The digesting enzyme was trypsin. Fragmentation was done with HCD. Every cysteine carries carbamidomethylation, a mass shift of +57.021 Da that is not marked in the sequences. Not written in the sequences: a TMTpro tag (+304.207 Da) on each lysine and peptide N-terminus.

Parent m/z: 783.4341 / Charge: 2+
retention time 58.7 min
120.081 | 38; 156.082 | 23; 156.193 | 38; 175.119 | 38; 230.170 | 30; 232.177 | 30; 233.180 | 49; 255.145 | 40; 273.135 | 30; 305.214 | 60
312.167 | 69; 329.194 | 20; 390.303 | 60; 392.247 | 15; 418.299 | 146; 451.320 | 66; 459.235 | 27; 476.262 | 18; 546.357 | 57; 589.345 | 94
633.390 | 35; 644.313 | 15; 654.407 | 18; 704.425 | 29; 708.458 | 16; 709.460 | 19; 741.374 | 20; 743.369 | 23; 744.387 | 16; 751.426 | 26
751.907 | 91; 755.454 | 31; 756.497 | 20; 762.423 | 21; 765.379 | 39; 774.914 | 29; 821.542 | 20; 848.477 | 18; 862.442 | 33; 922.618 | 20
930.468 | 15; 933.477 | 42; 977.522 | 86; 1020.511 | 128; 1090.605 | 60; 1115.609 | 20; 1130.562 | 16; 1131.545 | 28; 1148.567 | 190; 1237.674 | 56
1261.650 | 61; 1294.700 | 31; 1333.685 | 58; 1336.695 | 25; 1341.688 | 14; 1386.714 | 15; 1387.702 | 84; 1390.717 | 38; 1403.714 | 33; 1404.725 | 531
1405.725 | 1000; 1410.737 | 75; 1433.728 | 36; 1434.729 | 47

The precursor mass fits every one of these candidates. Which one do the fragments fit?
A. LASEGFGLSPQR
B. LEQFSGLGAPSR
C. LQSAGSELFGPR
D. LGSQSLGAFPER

Answer: C (LQSAGSELFGPR).

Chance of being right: 99%
Assignments: 120.081 imm F | 175.119 y1 | 255.145 y2-NH3 | 305.214 cleaved tag | 312.167 y3-NH3 | 329.194 y3 | 390.303 a1 | 418.299 b1 | 459.235 y4-NH3 | 476.262 y4 | 546.357 b2 | 589.345 y5 | 633.390 b3 | 704.425 b4 | 774.914 precursor-NH3++ | 848.477 b6 | 862.442 y8 | 933.477 y9 | 977.522 b7 | 1020.511 y10 | 1090.605 b8 | 1130.562 y11-H2O | 1131.545 y11-NH3 | 1148.567 y11 | 1237.674 b9 | 1294.700 b10